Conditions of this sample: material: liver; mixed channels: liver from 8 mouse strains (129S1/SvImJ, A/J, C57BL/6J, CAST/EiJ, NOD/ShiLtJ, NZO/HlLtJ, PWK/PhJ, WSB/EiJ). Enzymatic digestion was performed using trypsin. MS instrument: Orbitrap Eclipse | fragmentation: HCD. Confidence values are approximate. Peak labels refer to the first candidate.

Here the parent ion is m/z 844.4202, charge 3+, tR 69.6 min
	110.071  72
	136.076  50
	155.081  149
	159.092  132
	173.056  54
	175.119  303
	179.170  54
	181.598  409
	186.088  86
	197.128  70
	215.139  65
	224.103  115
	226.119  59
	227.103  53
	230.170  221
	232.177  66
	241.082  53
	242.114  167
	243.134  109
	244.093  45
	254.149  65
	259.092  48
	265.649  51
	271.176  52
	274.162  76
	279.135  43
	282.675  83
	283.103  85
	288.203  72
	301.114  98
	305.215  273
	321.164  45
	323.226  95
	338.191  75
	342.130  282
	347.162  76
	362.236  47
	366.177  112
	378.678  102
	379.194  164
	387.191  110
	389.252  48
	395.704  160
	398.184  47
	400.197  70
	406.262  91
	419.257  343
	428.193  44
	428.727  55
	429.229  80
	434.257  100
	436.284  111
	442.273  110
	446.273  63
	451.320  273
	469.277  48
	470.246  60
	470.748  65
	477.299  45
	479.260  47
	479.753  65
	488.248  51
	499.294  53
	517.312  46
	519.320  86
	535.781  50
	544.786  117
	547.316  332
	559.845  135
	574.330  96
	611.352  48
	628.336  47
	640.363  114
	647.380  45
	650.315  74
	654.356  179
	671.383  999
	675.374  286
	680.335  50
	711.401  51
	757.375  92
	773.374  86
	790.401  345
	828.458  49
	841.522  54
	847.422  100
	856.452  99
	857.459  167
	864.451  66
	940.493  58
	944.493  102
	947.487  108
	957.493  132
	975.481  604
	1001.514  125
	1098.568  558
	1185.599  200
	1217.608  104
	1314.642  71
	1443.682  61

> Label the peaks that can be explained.
- internal PG, 155.08
- immonium W, 159.09
- internal DG, 173.06
- y1, 175.12
- internal GQ, 186.09
- internal TI-H2O, 197.13
- internal TI, 215.14
- internal SPG-H2O, 224.10
- internal PGA, 226.12
- internal EE-H2O, 241.08
- internal SPG, 242.11
- internal LE, 243.13
- internal QD, 244.09
- internal EE, 259.09
- y2-NH3, 271.18
- y2, 288.20
- internal QDG, 301.11
- cleaved tag, 305.22
- y3, 389.25
- b1, 419.26
- internal PGSW, 428.19
- y4, 446.27
- y5-H2O, 499.29
- y5, 517.31
- a2, 519.32
- b2, 547.32
- y6, 574.33
- a3, 647.38
- y7-NH3, 654.36
- y7, 671.38
- b3, 675.37
- b4-NH3, 773.37
- b4, 790.40
- b5, 847.42
- y8, 857.46
- y9, 944.49
- a6, 947.49
- b6, 975.48
- y10, 1001.51
- y11, 1098.57
- y12, 1185.60
- b8, 1217.61
- y13, 1314.64
- y14, 1443.68

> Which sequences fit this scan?
[+304.2071]-NQQDGQLEESPGSWPGAGTIR
Reliability: 0.99